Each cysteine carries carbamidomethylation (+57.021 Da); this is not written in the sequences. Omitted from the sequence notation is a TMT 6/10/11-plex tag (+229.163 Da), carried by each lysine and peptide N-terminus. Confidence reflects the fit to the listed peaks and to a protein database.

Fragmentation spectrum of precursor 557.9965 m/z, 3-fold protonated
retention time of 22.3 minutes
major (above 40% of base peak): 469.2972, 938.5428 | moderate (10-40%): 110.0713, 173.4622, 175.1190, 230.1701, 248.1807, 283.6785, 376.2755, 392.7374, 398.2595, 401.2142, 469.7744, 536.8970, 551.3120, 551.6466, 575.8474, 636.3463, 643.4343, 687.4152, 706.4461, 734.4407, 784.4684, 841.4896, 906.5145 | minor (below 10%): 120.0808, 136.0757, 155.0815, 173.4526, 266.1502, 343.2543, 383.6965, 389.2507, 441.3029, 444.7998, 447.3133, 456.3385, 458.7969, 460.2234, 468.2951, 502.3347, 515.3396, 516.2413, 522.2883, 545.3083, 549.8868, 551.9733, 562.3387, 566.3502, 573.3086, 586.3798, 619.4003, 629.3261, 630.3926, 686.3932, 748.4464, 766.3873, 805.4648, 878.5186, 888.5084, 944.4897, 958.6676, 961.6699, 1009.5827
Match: PAAPPAPGPGQLTLR 99%
PTMs: only the fixed ones
Theoretical neutral mass: 1670.9671 Da
Precursor error: +0.4 ppm
Intensity explained: 54%
From protein: Synaptic vesicle membrane protein VAT-1 homolog (VAT1, Q99536)
Protein positions: 68-82
Observed mass: 1670.968 Da
Peak assignments:
- 155.0815: int. PG
- 175.1190: y1
- 230.1701: intact tag
- 266.1502: int. APP
- 389.2507: y3
- 392.7374: y7++
- 398.2595: b2
- 441.3029: a3
- 469.2972: b3
- 469.7744: y9++
- 502.3347: y4
- 545.3083: y11-NH3++
- 566.3502: b4
- 630.3926: y5
- 687.4152: y6
- 706.4461: a6
- 734.4407: b6
- 784.4684: y7
- 841.4896: y8
- 888.5084: b8
- 938.5428: y9
- 1009.5827: y10

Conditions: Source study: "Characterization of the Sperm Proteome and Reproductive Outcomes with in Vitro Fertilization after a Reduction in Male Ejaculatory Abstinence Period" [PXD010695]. Species of origin: Homo sapiens. Conditions of this sample: material: sperm from semen; clinical group: normal. Enzyme used for proteolysis: trypsin. Acquired on Orbitrap Fusion with HCD.